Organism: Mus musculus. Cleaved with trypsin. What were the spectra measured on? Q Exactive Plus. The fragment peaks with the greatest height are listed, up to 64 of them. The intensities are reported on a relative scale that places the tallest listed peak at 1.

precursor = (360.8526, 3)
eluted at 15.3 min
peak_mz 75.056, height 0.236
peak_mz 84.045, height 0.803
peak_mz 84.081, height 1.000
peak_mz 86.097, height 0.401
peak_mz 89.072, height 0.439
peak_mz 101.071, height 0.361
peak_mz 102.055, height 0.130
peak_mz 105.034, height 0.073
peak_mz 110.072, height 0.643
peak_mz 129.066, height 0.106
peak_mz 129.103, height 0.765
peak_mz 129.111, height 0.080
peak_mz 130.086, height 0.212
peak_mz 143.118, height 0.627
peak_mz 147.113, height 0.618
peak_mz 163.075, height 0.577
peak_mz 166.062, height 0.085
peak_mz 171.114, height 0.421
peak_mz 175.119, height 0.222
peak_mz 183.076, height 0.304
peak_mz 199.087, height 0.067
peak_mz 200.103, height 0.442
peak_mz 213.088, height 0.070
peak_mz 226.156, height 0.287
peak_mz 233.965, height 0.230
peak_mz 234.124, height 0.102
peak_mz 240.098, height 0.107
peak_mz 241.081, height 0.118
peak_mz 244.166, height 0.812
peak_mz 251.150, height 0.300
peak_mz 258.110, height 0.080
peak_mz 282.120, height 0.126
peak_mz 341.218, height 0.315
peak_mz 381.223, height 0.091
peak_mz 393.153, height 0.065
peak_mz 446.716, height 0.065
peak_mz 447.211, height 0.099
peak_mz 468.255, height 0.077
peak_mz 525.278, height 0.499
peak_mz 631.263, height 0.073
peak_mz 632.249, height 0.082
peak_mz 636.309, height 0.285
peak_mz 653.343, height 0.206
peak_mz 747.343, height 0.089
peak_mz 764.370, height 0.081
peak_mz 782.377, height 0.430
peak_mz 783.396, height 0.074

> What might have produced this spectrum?
- VAQEQGSHPK - 0.99

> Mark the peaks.
147.11 [y1], 244.17 [y2], 381.22 [y3], 468.26 [y4], 525.28 [y5], 653.34 [y6], 782.38 [y7], 171.11 [b2], 129.10 [y1-18], 130.09 [y1-17], 226.16 [y2-18], 636.31 [y6-17], 764.37 [y7-18], 446.72 [y8-18^2+], 447.21 [y8-17^2+], 143.12 [a2], 282.12 [int. GSH], 84.05 [immonium E-18], 84.08 [immonium K-17], 101.07 [immonium Q], 102.06 [immonium E], 110.07 [immonium H]

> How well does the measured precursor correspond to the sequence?
We calculate m/z 360.8526, so the error is 0.0 ppm.

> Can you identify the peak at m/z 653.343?
The peak at m/z 653.343 comes from y6, that is, the last 6 residues (QGSHPK), charge 1+.

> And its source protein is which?
Myosin-14 (Myh14, Q6URW6), residues 576 to 585.